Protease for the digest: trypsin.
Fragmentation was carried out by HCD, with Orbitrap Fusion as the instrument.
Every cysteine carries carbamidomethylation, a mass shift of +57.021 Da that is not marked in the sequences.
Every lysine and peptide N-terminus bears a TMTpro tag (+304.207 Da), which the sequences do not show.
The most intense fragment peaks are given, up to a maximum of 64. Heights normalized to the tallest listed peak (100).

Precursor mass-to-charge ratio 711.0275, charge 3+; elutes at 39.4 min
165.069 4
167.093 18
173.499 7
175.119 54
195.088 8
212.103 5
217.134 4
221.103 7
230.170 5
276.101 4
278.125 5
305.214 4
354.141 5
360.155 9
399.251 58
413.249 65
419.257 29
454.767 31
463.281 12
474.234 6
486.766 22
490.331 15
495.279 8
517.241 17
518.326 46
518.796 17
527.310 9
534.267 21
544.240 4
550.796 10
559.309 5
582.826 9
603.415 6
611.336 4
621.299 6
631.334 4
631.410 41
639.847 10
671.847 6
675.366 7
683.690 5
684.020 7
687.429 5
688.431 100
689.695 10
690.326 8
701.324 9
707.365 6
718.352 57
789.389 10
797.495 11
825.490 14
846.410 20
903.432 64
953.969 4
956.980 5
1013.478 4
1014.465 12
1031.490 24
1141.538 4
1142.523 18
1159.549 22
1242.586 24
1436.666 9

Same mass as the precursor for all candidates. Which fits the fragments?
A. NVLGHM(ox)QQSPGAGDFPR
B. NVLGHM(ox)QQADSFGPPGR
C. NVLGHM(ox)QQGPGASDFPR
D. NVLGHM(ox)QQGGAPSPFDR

(D)
Matched fragment ions of the b and y series: 13 for A, 12 for B, 15 for C and 19 for D.

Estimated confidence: 99%
Fragment matches:
- GH-CO internal, 167.093
- y1, 175.119
- GH internal, 195.088
- M(ox)Q internal, 276.101
- whole tag, 305.214
- PFD internal, 360.155
- b5²⁺, 413.249
- b1, 419.257
- b6²⁺, 486.766
- a2, 490.331
- y4-NH3, 517.241
- b2, 518.326
- y4, 534.267
- PSPFD internal, 544.240
- b7²⁺, 550.796
- a3, 603.415
- y5, 621.299
- b3, 631.410
- b10²⁺, 671.847
- b4, 688.431
- parent-CH4SO³⁺, 689.695
- y6-NH3, 701.324
- b11²⁺, 707.365
- y6, 718.352
- y7, 789.389
- a5, 797.495
- b5, 825.490
- y8, 846.410
- y9, 903.432
- y10-H2O, 1013.478
- y10-NH3, 1014.465
- y10, 1031.490
- y11-H2O, 1141.538
- y11-NH3, 1142.523
- y11, 1159.549
- y12-CH4SO, 1242.586
- y14-CH4SO, 1436.666